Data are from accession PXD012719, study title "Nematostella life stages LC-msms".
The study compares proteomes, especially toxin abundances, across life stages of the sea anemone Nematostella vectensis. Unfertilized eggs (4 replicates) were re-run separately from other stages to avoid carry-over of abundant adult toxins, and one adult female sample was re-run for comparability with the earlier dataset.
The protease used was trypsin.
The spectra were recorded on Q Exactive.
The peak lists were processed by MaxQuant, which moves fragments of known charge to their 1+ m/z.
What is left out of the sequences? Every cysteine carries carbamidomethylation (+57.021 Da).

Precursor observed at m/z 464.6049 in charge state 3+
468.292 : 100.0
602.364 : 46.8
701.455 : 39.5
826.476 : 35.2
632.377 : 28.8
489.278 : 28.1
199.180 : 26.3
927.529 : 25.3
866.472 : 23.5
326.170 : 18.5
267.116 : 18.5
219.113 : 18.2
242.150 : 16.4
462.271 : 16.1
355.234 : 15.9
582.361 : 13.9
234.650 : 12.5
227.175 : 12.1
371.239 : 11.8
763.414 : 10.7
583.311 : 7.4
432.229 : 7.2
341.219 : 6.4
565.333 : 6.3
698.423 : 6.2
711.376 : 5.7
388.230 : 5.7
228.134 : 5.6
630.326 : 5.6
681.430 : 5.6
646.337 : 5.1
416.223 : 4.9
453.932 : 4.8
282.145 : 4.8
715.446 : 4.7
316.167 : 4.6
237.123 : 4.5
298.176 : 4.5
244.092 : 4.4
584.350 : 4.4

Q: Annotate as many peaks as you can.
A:
m/z 371.239: y3 +PVR
m/z 468.292: y4 +P
m/z 234.650: y4²⁺
m/z 711.376: y6 +QD
m/z 242.150: b2 +IQ
m/z 355.234: b3 +I
m/z 582.361: b5 +LN
m/z 681.430: b6 +V
m/z 565.333: b5-NH3
m/z 341.219: int ILN

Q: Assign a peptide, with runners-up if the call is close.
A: IQILNVQDPPVR
Chance of being right: 99%

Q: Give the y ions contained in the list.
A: y3, y4 and y6.

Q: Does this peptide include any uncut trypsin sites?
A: Zero missed sites.